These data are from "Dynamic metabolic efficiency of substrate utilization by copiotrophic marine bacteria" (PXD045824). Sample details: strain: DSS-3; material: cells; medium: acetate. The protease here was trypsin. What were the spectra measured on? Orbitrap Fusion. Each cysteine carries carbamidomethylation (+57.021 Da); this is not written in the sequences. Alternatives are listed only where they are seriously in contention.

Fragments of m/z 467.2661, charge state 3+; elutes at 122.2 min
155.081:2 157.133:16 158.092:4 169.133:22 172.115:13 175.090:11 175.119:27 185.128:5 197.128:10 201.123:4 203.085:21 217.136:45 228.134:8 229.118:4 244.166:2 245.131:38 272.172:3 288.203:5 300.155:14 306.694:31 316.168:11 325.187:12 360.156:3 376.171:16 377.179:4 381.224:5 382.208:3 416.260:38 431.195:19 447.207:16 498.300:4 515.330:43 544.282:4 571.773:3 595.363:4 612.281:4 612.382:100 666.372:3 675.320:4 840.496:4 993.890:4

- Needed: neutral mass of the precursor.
  It comes to 1398.776 Da, via (m/z − 1.00728) × 3.

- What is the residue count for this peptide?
  12 residues long.

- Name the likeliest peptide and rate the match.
  MIMALDLPVQLR
ID confidence: 99%
Alternatives: none

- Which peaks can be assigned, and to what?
  612.382 -> y5, 217.136 -> a2, 515.330 -> y4, 416.260 -> y3, 245.131 -> b2, 306.694 -> y5 2+, 175.119 -> y1, 169.133 -> int PV-CO, 203.085 -> int MA, 431.195 -> int MALD, 157.133 -> int AL-CO, 376.171 -> b3, 447.207 -> b4, 300.155 -> int ALD, 325.187 -> int PVQ, 175.090 -> int MA-CO, 316.168 -> int IMA, 197.128 -> int PV, 228.134 -> int VQ, 185.128 -> int AL, 288.203 -> y2, 840.496 -> y7, 229.118 -> int LD, 158.092 -> y1-NH3, 201.123 -> int LD-CO, 675.320 -> b6, 498.300 -> y4-NH3

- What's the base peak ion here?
  Peak m/z 612.382 -> y5: the last 5 residues (PVQLR), charge 1+.

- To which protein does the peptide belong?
  Cytosol aminopeptidase family protein (SPO3717, Q5LM47, Ruegeria pomeroyi), residues 264 to 275.